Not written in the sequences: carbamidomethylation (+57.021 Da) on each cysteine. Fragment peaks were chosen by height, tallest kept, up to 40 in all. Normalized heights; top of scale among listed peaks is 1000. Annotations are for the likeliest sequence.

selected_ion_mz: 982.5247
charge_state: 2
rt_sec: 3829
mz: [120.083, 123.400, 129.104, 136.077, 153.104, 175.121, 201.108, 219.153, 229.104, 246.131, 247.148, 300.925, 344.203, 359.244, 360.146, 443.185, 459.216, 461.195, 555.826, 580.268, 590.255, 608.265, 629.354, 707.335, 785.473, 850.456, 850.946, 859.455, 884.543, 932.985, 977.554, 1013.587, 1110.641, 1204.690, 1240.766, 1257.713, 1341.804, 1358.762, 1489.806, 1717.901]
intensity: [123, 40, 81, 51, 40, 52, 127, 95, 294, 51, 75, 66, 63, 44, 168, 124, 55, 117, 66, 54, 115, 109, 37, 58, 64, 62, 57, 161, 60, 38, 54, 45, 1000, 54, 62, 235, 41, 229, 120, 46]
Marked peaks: y1 +R at 175.12, y3 +AL at 359.24, y7 at 785.47, y8 +V at 884.54, y9 +E at 1013.59, y10 +P at 1110.64, y10²⁺ at 555.83, y11 +F at 1257.71, y11²⁺ at 629.35, y12 +T at 1358.76, y13 +M at 1489.81, y15 +PM at 1717.90, y15²⁺ at 859.46, y16²⁺ +F at 932.99, b2 +VF at 247.15, b3 +P at 344.20, b6 +MMT at 707.34, y15-H2O²⁺ at 850.46, y15-NH3²⁺ at 850.95, a2 at 219.15, internal PM-CO at 201.11, internal PM at 229.10, internal PMM at 360.15, internal PMMT at 461.20, internal PMMTF at 608.27, immonium F at 120.08
Candidate peptides:
* VFPMMTFPEVQQGLALR, confident
PTMs: none; Precursor mass error: +14.7 ppm; Matched intensity: 80%; Bonds covered: 12 of 16; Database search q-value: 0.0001; Measured neutral mass: 1963.035 Da; Order not shown by the fragments: Q11-L14, A15-L16

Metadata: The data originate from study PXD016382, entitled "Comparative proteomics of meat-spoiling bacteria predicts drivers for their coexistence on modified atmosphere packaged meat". Experimental condition: material: bacterial cells; medium: meat simulation medium; time: exponential growth phase. Enzyme: trypsin. How were the spectra acquired? On Q Exactive HF-X, using HCD.